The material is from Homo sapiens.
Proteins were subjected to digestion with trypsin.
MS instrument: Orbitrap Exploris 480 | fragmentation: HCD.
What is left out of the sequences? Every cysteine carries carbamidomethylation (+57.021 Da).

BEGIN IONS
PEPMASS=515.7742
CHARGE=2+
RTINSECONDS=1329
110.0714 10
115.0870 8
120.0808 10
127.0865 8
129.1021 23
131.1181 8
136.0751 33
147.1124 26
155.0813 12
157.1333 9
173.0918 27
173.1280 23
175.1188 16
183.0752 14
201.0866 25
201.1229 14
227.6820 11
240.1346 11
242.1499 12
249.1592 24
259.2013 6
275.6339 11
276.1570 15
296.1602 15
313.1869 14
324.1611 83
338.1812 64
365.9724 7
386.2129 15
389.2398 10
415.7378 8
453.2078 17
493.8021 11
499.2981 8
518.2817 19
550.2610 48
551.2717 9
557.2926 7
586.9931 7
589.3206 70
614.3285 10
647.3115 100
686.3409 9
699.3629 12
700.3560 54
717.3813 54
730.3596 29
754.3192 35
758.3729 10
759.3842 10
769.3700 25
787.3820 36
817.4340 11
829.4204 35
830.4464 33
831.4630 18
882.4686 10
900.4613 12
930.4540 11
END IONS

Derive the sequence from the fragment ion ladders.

The neutral mass of the precursor (m/z 515.7742, 2+) is 1029.534 Da.

y ladder from the C-terminus, baseline water + proton = 19.018:
y1 147.1124: +128.0946 = K
y2 276.1570: +129.0446 = E
y3 389.2398: +113.0828 = L/I
y4 518.2817: +129.0419 = E
y5 589.3206: +71.0389 = A
y6 717.3813: +128.0607 = Q
y7 830.4464: +113.0651 = L/I
The whole peptide (MH+) lies 200.09 above the last y ion, matching a mass that would fit A + E

Together the steps give <200.09>LQAELEK, with each open stretch written as its mass. I and L are not distinguished.

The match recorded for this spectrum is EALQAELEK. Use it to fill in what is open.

EA accounts for the 200.09 gap (calc. 200.080).
The whole peptide comes to 1029.534 Da, against 1029.534 measured.

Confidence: 99%
Ions assigned:
| m/z | ion |
|---|---|
| 129.1021 | y1-H2O |
| 147.1124 | y1 |
| 173.0918 | a2 |
| 183.0752 | b2-H2O |
| 201.0866 | b2 |
| 276.1570 | y2 |
| 296.1602 | b3-H2O |
| 313.1869 | internal ALQ |
| 389.2398 | y3 |
| 415.7378 | y7++ |
| 518.2817 | y4 |
| 589.3206 | y5 |
| 699.3629 | y6-H2O |
| 700.3560 | y6-NH3 |
| 717.3813 | y6 |
| 830.4464 | y7 |
Apparently also in the isolation window: LGEKEETIPPDYR/3 at m/z 516.26, with y1 175.1188, y2 338.1812, y3 453.2078, y4 550.2610, b5 557.2926, y5 647.3115, b6 686.3409, b7 787.3820